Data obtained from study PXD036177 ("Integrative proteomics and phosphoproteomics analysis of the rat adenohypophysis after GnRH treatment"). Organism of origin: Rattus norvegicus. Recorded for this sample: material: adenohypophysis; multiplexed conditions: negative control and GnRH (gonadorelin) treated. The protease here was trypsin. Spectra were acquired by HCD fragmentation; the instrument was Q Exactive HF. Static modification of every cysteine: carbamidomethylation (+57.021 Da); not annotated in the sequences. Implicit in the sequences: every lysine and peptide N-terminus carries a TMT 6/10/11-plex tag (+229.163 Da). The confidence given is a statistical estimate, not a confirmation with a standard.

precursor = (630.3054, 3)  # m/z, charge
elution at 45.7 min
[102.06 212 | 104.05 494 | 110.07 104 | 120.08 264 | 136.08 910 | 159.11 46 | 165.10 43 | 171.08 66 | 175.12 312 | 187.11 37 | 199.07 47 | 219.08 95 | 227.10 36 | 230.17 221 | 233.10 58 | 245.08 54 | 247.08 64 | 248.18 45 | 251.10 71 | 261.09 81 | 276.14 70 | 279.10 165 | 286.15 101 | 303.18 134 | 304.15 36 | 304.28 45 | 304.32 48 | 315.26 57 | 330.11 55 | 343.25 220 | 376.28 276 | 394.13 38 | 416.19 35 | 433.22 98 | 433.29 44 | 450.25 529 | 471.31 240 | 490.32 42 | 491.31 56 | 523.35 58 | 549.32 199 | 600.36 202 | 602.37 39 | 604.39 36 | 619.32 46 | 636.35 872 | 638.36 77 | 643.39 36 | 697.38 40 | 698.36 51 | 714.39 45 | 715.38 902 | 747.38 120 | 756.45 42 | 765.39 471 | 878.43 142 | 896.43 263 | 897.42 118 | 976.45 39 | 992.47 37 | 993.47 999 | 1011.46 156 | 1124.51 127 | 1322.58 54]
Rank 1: LQEDYDMESVFQR (very strong, 99%)
PTMs: only the fixed ones | Theoretical neutral mass: 1887.8876 Da | Share of listed intensity explained: 85% | Cleavages seen: 12 of 12 | Observed mass: 1887.894 Da | Order taken from the database: none
Fragment assignments:
- 102.06: imm. E
- 104.05: imm. M
- 120.08: imm. F
- 136.08: imm. Y
- 159.11: internal-SV-CO
- 175.12: y1+
- 187.11: internal-SV
- 219.08: internal-DM-CO
- 230.17: whole tag
- 233.10: internal-ME-CO
- 245.08: internal-ED
- 247.08: internal-DM
- 251.10: internal-DY-CO
- 261.09: internal-ME
- 276.14: internal-FQ
- 279.10: internal-DY
- 286.15: y2-NH3+
- 303.18: y2+
- 315.26: a1+
- 343.25: b1+
- 433.22: y3-NH3+
- 450.25: y3+
- 471.31: b2+
- 549.32: y4+
- 600.36: b3+
- 619.32: y5-NH3+
- 636.35: y5+
- 697.38: b4-H2O+
- 698.36: b4-NH3+
- 715.38: b4+
- 747.38: y6-H2O+
- 765.39: y6+
- 896.43: y7+
- 976.45: b6-NH3+
- 993.47: b6+
- 1011.46: y8+
- 1124.51: b7+
- 1322.58: b9-H2O+